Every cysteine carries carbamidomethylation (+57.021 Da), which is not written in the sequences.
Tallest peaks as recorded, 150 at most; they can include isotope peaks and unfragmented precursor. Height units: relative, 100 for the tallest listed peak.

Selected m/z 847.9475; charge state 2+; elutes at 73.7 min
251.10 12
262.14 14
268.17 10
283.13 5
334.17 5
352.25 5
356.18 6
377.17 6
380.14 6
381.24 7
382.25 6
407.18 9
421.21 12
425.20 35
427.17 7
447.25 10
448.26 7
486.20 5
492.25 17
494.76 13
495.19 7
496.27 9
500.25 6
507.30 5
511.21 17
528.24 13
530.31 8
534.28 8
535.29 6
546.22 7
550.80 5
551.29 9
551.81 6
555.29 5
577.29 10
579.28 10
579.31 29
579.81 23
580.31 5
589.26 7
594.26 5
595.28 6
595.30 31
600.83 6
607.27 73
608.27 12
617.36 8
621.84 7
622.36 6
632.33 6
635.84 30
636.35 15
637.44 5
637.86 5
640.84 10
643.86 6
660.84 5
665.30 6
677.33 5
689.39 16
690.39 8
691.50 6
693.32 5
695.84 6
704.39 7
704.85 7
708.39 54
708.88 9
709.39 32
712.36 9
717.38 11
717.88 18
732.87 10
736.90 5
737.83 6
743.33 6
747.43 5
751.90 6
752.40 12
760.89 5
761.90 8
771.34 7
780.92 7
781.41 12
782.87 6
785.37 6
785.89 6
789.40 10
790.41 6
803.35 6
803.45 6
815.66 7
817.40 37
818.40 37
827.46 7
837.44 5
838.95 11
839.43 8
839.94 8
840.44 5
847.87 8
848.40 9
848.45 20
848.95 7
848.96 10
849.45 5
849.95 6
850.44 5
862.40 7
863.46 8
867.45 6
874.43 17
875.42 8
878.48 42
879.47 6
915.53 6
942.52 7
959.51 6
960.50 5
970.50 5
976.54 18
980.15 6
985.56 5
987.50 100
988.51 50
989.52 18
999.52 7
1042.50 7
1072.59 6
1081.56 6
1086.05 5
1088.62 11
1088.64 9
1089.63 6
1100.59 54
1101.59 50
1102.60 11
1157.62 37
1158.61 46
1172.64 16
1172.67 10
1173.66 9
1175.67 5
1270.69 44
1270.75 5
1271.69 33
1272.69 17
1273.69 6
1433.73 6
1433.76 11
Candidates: {"KYEADPIGIIGLYSGV": "99%"}
Formula: C79H123N17O24; Explained intensity: 61%; Bond coverage: 12 of 15; Stretches of unproven order: K1-E3, P6-I7
Peak assignments:
internal-YS	251.10
y3	262.14
internal-PIG	268.17
y4-H2O	407.18
b3	421.21
y4	425.20
b4	492.25
b10^2	550.80
y6-H2O	577.29
b11^2	579.31
b11^2 M+1	579.81
b11^2 M+2	580.31
b5-H2O	589.26
y6	595.30
b5	607.27
b5 M+1	608.27
b12^2	635.84
b12^2 M+1	636.35
y7-H2O	690.39
y7	708.39
b13-NH3^2	708.88
y7 M+1	709.39
b13^2	717.38
b13^2 M+1	717.88
b14-H2O^2	751.90
b14-NH3^2	752.40
b14^2	760.89
b15^2	789.40
y8-H2O	803.45
b7	817.40
b7 M+1	818.40
precursor-H2O^2	838.95
precursor-NH3^2	839.43
precursor-NH3^2 M+1	839.94
precursor-NH3^2 M+2	840.44
b8	874.43
y9	878.48
a9	959.51
b9	987.50
b9 M+1	988.51
a10	1072.59
y11	1088.64
b10	1100.59
b10 M+1	1101.59
b10 M+2	1102.60
b11	1157.62
b11 M+1	1158.61
b12	1270.69
b12 M+1	1271.69
b12 M+2	1272.69
b12 M+3	1273.69
b13	1433.76

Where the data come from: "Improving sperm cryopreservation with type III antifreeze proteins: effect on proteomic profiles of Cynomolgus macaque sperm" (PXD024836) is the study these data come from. Sample details: organism: Macaca fascicularis; material: sperm. The peptides result from digestion with trypsin. Measured on timsTOF Pro.